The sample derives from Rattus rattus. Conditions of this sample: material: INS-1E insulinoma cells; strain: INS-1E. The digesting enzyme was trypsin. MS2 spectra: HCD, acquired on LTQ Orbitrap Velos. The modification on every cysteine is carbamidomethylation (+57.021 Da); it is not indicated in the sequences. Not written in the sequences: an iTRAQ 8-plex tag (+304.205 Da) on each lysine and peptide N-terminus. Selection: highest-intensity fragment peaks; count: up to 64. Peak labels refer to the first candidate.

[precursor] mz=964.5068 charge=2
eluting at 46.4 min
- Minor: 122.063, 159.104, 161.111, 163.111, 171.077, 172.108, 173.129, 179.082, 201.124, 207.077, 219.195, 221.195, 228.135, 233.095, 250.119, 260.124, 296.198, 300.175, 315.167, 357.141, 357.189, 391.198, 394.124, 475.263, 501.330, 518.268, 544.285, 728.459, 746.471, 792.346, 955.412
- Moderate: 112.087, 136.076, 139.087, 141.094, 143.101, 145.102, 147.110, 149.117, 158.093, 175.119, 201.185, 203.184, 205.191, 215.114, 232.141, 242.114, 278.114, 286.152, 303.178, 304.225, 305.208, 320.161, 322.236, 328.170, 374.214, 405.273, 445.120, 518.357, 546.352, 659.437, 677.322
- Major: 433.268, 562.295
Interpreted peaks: y1 +R 175.119 | y2 +G 232.141 | y3 +A 303.178 | y4 +A 374.214 | y5 +T 475.263 | y6 +S 562.295 | y7 +D 677.322 | y8 +D 792.346 | y9 +Y 955.412 | b1 +Q 433.268 | b2 +I 546.352 | b3 +L 659.437 | b4 +S 746.471 | y1-NH3 158.093 | y2-NH3 215.114 | y3-NH3 286.152 | y4-NH3 357.189 | y6-H2O 544.285 | b4-H2O 728.459 | a1 405.273 | a2 518.357 | LS-CO internal 173.129 | LS internal 201.124 | LN internal 228.135 | STA-H2O internal 242.114 | NY-CO internal 250.119 | STA internal 260.124 | NY internal 278.114 | SLN internal 315.167 | LNY internal 391.198 | YDD internal 394.124 | imm(R-NH3) 112.087 | imm(Y) 136.076 | whole tag 305.208
Assignment: QILSLNYDDSTAAGR
Probability correct: 0.99
PTMs: only the fixed ones; Monoisotopic mass: 1926.9954 Da; Measured neutral mass: 1926.999 Da; Residues whose order the peaks leave open: L5-N6